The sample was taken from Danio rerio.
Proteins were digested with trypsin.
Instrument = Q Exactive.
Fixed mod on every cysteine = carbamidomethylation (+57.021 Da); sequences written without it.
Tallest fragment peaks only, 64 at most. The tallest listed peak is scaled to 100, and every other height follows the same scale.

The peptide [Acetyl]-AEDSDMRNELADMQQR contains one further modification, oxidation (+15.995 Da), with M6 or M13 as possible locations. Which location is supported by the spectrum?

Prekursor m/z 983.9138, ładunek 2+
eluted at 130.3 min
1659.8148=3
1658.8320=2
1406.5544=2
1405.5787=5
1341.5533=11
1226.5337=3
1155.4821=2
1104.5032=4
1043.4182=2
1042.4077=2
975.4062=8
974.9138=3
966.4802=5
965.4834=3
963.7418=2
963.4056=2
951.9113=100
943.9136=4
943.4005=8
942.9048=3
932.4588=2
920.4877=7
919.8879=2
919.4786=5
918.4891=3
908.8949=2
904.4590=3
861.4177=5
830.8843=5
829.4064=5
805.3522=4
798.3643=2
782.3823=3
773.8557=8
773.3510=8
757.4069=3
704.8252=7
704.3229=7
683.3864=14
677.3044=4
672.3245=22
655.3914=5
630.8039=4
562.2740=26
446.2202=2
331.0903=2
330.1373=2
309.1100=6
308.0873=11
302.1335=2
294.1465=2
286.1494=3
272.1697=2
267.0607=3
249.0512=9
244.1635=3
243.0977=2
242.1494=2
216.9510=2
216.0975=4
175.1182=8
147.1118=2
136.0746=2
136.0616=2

Localization to M6 is in line with y4 at 562.2740, y5 at 677.3044 and y7 at 861.4177; localization to M13 is not. It is on M6, making the peptide [Acetyl]-AEDSDM[Oxidation]RNELADMQQR.

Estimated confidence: 99%
Fragment annotation: 175.12: y1 | 243.10: b2 | 286.15: y2-NH3 | 562.27: y4 | 630.80: y10++ | 672.32: y11-CH4SO++ | 677.30: y5 | 704.32: y11++ | 704.83: y11++ isotope | 773.35: y13-CH4SO++ | 773.86: y13-CH4SO++ isotope | 805.35: y13++ | 861.42: y7 | 951.91: p-CH4SO++ | 974.91: p-H2O++ | 975.41: p-NH3++ | 1042.41: b9-CH4SO | 1043.42: b9-CH4SO isotope | 1104.50: y9 | 1155.48: b10-CH4SO | 1341.55: b12-CH4SO